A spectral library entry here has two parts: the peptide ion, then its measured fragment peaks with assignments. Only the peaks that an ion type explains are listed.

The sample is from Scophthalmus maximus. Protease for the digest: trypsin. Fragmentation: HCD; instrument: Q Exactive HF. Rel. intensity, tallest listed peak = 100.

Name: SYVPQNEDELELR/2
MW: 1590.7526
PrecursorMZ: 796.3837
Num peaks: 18
136.076 7 Y immonium
175.119 14 y(1)
223.108 28 a(2)
226.119 15 internal PQ
251.103 43 b(2)
288.203 7 y(2)
340.160 4 internal PQN
350.173 6 b(3)
613.293 14 y(10)-NH3++
621.801 100 y(10)++
659.371 6 y(5)
671.339 13 y(11)++
774.396 7 y(6)
787.383 6 p-H2O++
903.442 4 y(7)
1017.490 25 y(8)
1145.543 5 y(9)
1242.596 73 y(10)
Confidence: secure, 99%

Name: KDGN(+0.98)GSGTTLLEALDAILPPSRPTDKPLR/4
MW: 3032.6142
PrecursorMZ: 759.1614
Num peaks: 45
175.119 2 y(1)
185.129 2 internal AL
243.134 6 internal LE
300.156 6 internal ALD
314.170 3 internal LEA
371.192 2 internal ALDA
401.174 4 b(9)-H2O++
421.911 7 y(11)+++
429.199 3 internal EALD
457.714 7 b(10)-H2O++
466.718 4 b(10)++
513.351 26 y(4)
514.255 4 b(11)-H2O++
523.260 9 b(11)++
578.777 6 b(12)-H2O++
583.836 3 y(10)++
587.783 15 b(12)++
614.294 8 b(13)-H2O++
623.299 14 b(13)++
632.362 100 y(11)++
679.840 4 b(14)++
688.903 47 y(12)++
718.304 2 b(8)
728.354 2 b(15)-H2O++
737.355 12 b(15)++
745.446 35 y(13)++
763.869 4 b(16)-H2O++
772.873 9 b(16)++
780.965 36 y(14)++
801.335 7 b(9)-H2O
819.350 9 b(9)
829.424 2 b(17)++
838.479 68 y(15)++
895.022 27 y(16)++
914.418 3 b(10)-H2O
930.540 21 y(17)++
932.429 22 b(10)
986.063 2 y(18)-H2O++
986.545 2 y(18)-NH3++
995.059 20 y(18)++
1045.516 12 b(11)
1051.608 6 y(19)++
1174.557 9 b(12)
1245.597 12 b(13)
1544.752 3 b(16)
Confidence: probable, 90%